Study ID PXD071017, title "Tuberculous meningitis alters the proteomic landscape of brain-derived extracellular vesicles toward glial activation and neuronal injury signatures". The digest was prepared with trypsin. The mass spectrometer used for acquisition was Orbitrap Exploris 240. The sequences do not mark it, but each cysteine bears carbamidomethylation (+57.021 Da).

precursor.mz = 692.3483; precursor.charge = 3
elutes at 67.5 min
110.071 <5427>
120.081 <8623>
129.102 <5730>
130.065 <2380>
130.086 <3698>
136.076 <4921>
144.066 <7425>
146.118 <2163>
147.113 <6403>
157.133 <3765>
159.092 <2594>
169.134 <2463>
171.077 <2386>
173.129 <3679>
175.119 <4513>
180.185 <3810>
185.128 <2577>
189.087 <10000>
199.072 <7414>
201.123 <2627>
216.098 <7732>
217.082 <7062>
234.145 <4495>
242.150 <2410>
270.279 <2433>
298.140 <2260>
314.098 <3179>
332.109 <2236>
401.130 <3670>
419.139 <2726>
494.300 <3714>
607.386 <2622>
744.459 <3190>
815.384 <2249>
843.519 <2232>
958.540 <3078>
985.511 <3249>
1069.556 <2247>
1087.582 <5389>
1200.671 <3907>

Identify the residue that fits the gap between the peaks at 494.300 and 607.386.
Gap 113.086: leucine or isoleucine (L/I), residue mass 113.084.

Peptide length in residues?
It has 18 residues.

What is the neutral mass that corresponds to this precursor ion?
From (m/z − 1.00728) × 3 we get 2074.023 Da.

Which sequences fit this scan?
DTDSLQSQIEDVHLFLSK (99%)

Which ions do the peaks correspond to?
y1 (147.11) | y2 (234.15) | y4 (494.30) | y5 (607.39) | y7 (843.52) | y8 (958.54) | y9 (1087.58) | y10 (1200.67) | b2 (217.08) | b3 (332.11) | b4 (419.14) | y1-H2O (129.10) | y1-NH3 (130.09) | y9-H2O (1069.56) | b2-H2O (199.07) | b3-H2O (314.10) | b4-H2O (401.13) | a2 (189.09) | internal SL-CO (173.13) | internal SL (201.12) | internal QS (216.10) | internal LQ (242.15) | imm(H) (110.07) | imm(F) (120.08)

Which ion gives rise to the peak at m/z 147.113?
At m/z 147.113 the ion is y1, which denotes the last residue (K), charge 1+.

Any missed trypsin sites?
No missed sites.